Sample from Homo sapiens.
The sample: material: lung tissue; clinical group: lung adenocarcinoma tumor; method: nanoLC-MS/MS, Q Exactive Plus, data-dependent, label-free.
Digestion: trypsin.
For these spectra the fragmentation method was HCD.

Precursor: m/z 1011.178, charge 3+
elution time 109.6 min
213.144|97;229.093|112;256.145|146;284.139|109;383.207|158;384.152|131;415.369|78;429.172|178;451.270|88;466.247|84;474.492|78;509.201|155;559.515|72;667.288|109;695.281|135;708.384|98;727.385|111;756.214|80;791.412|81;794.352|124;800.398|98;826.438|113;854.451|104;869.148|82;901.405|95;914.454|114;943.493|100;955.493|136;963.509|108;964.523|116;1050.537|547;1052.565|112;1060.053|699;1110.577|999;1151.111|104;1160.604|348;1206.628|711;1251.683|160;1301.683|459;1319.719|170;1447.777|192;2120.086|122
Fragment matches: y_3 +YIR = 451.270 | y_5 +FE = 727.385 | y_6 +V = 826.438 | y_7 +H = 963.509 | y_8 +S = 1050.537 | y_10 +GV = 1206.628 | y_11 +L = 1319.719 | y_12 +Q = 1447.777 | y_18^2 = 1060.053 | y_19^2 +T = 1110.577 | y_22^2 +PWV = 1301.683 | b_4 = 429.172 | y_20-H2O^2 = 1151.111 | b_5-NH3 = 509.201 | b_6-NH3 = 695.281 | b_7-NH3 = 794.352 | internal NN = 229.093 | internal PW-CO = 256.145 | internal PW = 284.139 | internal PWV = 383.207
Likeliest peptide: AENNPWVTPIADQFQLGVSHVFEYIR selected as M+1 (highly likely, 90%)
Elemental formula: C140H204N36O40 | Calculated monoisotopic mass: 3029.5036 Da | Explained intensity: 68% | From protein: Ras suppressor protein 1 (RSU1, Q15404) | Residues: 213-238 | Observed mass: 3030.512 Da (M+1 peak)